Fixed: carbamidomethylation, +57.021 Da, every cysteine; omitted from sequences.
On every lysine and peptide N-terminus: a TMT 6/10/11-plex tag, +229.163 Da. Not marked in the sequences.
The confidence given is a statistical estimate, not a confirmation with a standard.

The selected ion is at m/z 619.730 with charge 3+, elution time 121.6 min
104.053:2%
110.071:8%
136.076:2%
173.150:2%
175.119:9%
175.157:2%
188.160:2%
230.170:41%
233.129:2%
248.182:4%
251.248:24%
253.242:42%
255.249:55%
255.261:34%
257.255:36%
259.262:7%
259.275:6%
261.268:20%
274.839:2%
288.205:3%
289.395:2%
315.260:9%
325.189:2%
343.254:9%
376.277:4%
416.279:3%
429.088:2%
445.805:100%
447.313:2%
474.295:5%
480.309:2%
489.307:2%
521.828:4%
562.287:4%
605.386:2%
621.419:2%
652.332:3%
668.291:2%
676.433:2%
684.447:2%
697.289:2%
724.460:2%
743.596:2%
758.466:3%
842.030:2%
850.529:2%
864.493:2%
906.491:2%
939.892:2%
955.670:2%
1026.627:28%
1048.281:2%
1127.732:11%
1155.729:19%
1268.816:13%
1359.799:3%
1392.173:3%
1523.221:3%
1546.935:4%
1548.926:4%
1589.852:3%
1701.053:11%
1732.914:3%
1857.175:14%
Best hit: IMKPGGLIVTTLR 0.99
Share of listed intensity explained: 28%; Protein: Zgc:194242 (A0A3Q2FXE4); Location: 142-154; Measured neutral mass: 1856.168 Da
Fragment assignments: 104.053: Imm-M | 175.119: y1 | 230.170: whole tag | 288.205: y2 | 315.260: a1 | 343.254: b1 | 416.279: b3^2 | 474.295: b2 | 521.828: b6^2 | 684.447: b9^2 | 842.030: b12^2 | 1026.627: y10 | 1127.732: a7 | 1155.729: b7 | 1268.816: b8 | 1857.175: p

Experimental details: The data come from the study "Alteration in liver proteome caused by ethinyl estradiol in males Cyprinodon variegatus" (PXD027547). The origin of the sample is Cyprinodon variegatus. The peptides result from digestion with trypsin. Acquired on LTQ Orbitrap Elite.